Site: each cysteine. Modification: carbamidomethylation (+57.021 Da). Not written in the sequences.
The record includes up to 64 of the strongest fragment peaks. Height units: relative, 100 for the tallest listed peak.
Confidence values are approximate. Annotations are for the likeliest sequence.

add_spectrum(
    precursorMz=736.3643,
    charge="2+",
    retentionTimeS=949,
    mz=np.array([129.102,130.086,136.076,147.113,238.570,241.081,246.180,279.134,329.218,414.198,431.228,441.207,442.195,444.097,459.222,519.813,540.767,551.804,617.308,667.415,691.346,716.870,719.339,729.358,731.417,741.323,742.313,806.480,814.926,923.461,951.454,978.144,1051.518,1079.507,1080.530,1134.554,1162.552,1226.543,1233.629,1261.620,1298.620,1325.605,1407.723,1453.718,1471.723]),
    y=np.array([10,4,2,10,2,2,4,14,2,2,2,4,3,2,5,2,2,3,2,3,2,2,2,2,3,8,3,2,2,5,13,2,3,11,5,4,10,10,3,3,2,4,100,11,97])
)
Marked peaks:
* 147.113 = y1
* 246.180 = y2
* 731.417 = y6
* 551.804 = y9++
* 241.081 = b2
* 741.323 = b6
* 951.454 = b8
* 1079.507 = b9
* 1226.543 = b10
* 1325.605 = b11
* 129.102 = y1-H2O
* 130.086 = y1-NH3
* 329.218 = y3-CH4SO
* 667.415 = y6-CH4SO
* 1162.552 = b10-CH4SO
* 1261.620 = b11-CH4SO
* 923.461 = a8
* 1051.518 = a9
* 1471.723 = parent
Candidates:
* [Gln->pyro-Glu]-QEESQRPIQM[Oxidation]VK: 0.99
Elemental formula: C61H102N18O22S | Precursor error: +0.3 ppm | Backbone bonds with an ion: 7 of 11 | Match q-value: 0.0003 | From protein: EH domain-containing protein 3 (EHD3, Q9NZN3) | Protein positions: 399-410 | Taxon: Homo sapiens | Precursor neutral mass: 1470.714 Da

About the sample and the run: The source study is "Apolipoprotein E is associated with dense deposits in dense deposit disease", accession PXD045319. The biological material was derived from Homo sapiens. The sample: material: laser-microdissected glomeruli (FFPE kidney biopsy). Cleavage enzyme: trypsin.